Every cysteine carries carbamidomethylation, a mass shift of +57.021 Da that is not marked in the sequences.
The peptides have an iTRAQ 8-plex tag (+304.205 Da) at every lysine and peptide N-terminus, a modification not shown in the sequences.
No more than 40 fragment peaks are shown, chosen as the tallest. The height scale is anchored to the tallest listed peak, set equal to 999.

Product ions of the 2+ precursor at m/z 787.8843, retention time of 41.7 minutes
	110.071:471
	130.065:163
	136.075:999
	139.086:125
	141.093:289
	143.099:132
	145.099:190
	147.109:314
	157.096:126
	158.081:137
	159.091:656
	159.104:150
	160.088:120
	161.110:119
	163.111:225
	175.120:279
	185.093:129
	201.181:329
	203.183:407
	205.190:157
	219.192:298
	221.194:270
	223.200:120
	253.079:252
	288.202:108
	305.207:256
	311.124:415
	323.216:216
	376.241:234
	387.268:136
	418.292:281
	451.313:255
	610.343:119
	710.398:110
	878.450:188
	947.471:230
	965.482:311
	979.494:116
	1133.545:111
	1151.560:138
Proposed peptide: TQTNESWIYE
Conf.: 75%
Ions assigned:
	110.071:471 = n/a
	130.065:163 = n/a
	136.075:999 = imm(Y)
	139.086:125 = n/a
	141.093:289 = n/a
	143.099:132 = n/a
	145.099:190 = n/a
	147.109:314 = n/a
	157.096:126 = n/a
	158.081:137 = n/a
	159.091:656 = imm(W)
	159.104:150 = n/a
	160.088:120 = n/a
	161.110:119 = n/a
	163.111:225 = n/a
	175.120:279 = n/a
	185.093:129 = n/a
	201.181:329 = n/a
	203.183:407 = n/a
	205.190:157 = n/a
	219.192:298 = n/a
	221.194:270 = n/a
	223.200:120 = n/a
	253.079:252 = n/a
	288.202:108 = n/a
	305.207:256 = n/a
	311.124:415 = y2+
	323.216:216 = n/a
	376.241:234 = n/a
	387.268:136 = n/a
	418.292:281 = n/a
	451.313:255 = n/a
	610.343:119 = n/a
	710.398:110 = n/a
	878.450:188 = b5+
	947.471:230 = b6-H2O+
	965.482:311 = b6+
	979.494:116 = n/a
	1133.545:111 = b7-H2O+
	1151.560:138 = b7+

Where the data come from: The sample was prepared from Penaeus vannamei. Recorded for this sample: material: hepatopancreas; treatment: white spot syndrome virus infection; time: 12 h post infection. The digest was prepared with trypsin. Instrument used: Q Exactive HF.